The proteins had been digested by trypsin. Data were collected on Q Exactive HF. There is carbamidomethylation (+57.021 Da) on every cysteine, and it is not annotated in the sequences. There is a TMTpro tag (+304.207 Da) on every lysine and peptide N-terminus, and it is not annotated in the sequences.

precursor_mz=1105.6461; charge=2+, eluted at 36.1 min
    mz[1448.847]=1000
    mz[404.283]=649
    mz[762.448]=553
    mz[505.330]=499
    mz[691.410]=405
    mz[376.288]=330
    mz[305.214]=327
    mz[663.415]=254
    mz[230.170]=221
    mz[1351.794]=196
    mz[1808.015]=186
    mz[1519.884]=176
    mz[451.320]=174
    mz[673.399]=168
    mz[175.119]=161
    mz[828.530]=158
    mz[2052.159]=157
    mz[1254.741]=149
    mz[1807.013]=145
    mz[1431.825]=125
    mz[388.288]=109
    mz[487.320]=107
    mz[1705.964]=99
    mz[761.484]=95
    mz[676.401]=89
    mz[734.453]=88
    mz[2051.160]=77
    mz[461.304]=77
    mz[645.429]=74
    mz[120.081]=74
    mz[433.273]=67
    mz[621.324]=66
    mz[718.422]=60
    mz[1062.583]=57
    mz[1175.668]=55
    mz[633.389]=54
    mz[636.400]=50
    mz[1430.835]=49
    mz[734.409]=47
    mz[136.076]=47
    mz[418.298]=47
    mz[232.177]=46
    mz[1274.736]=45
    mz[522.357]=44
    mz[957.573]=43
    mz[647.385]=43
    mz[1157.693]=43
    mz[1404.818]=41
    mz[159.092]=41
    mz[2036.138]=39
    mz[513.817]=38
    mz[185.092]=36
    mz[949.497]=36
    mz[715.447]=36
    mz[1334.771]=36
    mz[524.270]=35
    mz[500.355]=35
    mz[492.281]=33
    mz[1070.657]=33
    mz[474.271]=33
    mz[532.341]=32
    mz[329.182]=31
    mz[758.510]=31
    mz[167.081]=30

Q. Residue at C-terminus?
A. Arginine (R)

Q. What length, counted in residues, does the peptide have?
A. The peptide has 17 residues.

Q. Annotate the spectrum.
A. y(13)+ = 1448.85, b(1)+ = 404.28, b(4)+ = 762.45, b(2)+ = 505.33, b(3)+ = 691.41, a(1)+ = 376.29, intact tag = 305.21, a(3)+ = 663.42, y(12)+ = 1351.79, y(16)+ 13C = 1808.02, y(14)+ = 1519.88, b(3)-H2O+ = 673.40, y(1)+ = 175.12, y(7)+ = 828.53, y(11)+ = 1254.74, y(16)+ = 1807.01, y(13)-NH3+ = 1431.83, b(2)-H2O+ = 487.32, y(15)+ = 1705.96, y(12)++ = 676.40, a(4)+ = 734.45, internal PPPSIE = 621.32, y(13)-H2O+ = 1430.84, y(8)+ = 957.57, y(10)+ = 1157.69, imm(W) = 159.09, internal PS = 185.09, y(6)+ = 715.45, y(12)-NH3+ = 1334.77, internal PPSIE = 524.27, y(4)+ = 500.36, internal PPPSI = 492.28, y(9)+ = 1070.66, internal LTN = 329.18, internal PS-H2O = 167.08

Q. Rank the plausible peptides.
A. VTWAPPPSIELTNLLVR
Assignment confidence: confident, 99%

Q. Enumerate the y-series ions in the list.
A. y1, y4, y6, y7, y8, y9, y10, y11, y12, y13, y14, y15 and y16.

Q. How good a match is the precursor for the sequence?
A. The calculated m/z equals 1105.6470; accordingly, the error equals -0.9 ppm.

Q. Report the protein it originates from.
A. Fibronectin (Fn1, P11276), residues 1375 to 1391.